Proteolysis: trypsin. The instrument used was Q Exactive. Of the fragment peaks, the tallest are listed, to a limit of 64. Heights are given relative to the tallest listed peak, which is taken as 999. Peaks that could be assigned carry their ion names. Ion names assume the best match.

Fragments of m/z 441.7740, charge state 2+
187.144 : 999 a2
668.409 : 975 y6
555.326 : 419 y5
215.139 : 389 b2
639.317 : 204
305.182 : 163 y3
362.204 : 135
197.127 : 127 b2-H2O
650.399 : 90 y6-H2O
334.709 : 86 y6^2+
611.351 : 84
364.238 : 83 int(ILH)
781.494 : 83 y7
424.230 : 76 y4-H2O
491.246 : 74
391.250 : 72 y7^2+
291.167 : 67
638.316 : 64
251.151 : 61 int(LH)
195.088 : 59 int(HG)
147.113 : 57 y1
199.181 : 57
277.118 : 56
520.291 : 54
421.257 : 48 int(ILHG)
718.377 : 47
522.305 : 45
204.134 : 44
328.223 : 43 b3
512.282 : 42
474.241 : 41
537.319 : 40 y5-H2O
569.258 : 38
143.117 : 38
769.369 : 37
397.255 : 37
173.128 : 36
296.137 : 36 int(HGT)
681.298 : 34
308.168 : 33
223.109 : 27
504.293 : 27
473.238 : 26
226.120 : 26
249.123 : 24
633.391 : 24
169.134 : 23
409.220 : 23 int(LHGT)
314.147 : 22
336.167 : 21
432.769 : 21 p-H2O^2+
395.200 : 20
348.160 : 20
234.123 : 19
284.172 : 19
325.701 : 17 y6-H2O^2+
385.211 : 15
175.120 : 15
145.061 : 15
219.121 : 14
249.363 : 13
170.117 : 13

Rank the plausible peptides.
1. TLILHGTK 95%

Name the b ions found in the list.
b2 and b3.

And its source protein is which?
Ribosome production factor 2 homolog (At3g23620, Q9LUG5), residues 30 to 37; number of other genes with the same peptide: 1.